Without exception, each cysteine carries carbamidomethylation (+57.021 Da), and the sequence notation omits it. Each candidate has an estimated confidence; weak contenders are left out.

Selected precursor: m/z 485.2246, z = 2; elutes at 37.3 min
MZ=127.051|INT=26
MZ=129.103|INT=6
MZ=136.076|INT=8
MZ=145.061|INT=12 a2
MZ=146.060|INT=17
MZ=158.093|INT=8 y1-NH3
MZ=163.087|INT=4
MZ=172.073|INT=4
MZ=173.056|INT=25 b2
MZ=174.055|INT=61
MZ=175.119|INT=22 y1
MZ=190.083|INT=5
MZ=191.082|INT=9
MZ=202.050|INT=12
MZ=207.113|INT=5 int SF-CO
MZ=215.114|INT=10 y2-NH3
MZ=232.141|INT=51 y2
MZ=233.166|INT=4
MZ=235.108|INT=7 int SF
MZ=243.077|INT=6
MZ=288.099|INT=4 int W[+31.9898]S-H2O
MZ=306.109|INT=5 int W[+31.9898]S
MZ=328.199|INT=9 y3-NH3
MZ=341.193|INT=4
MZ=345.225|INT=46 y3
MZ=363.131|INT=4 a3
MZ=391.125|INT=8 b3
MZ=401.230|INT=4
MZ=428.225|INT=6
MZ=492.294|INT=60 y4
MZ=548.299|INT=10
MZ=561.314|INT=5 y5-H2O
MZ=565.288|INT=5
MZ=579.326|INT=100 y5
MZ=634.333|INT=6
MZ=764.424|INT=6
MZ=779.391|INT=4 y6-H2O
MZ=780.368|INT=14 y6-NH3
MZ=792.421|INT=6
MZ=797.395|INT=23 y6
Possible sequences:
1. GDW[+31.9898]SFLGR (fairly high, 90%)
Modified residues: dioxidation on W3 | Chemical formula: C43H60N12O14 | Monoisotopic mass: 968.4352 Da | Source protein: Gap junction alpha-3 protein (GJA3, Q9Y6H8) | Location: 2-9 | Order not shown by the fragments: G1-D2

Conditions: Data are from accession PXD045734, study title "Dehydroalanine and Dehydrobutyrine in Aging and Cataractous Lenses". Sample origin: Homo sapiens. Sample details: material: lens fiber cells; extract: urea-insoluble fraction. Digestion enzyme: trypsin. Tandem mass spectra were obtained on Q Exactive by means of HCD fragmentation.